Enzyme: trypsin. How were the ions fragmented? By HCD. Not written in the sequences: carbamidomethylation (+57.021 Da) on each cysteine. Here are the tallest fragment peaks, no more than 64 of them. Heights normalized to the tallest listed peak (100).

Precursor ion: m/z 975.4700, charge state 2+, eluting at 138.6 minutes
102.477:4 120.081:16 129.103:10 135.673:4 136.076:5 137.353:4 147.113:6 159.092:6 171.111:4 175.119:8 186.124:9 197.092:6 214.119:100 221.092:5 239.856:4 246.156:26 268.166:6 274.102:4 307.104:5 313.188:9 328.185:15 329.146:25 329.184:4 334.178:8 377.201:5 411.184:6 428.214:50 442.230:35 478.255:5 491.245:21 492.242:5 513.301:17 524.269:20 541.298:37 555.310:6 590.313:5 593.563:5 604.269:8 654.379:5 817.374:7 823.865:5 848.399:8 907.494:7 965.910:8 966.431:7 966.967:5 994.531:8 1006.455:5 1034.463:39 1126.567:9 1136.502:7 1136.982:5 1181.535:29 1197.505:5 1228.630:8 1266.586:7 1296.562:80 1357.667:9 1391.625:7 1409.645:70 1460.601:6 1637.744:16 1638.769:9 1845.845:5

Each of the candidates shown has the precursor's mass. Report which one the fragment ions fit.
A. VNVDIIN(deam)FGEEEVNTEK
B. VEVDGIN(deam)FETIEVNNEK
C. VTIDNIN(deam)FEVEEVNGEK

A, VNVDIIN(deam)FGEEEVNTEK. b and y ions matched: 15 for A, 2 for B and 1 for C.

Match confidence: 99%
Explained peaks: imm(F) at 120.08; y1-H2O at 129.10; y1 at 147.11; a2 at 186.12; b2-NH3 at 197.09; b2 at 214.12; b3 at 313.19; internal VDI at 328.19; internal NVD at 329.15; y3 at 377.20; b4-NH3 at 411.18; b4 at 428.21; internal NVDI at 442.23; y4 at 491.25; a5 at 513.30; b5-NH3 at 524.27; b5 at 541.30; y5 at 590.31; b6 at 654.38; y7 at 848.40; precursor-NH3²⁺ at 966.97; y9 at 1034.46; y10 at 1181.54; y11 at 1296.56; y12-H2O at 1391.63; y12 at 1409.65; y14 at 1637.74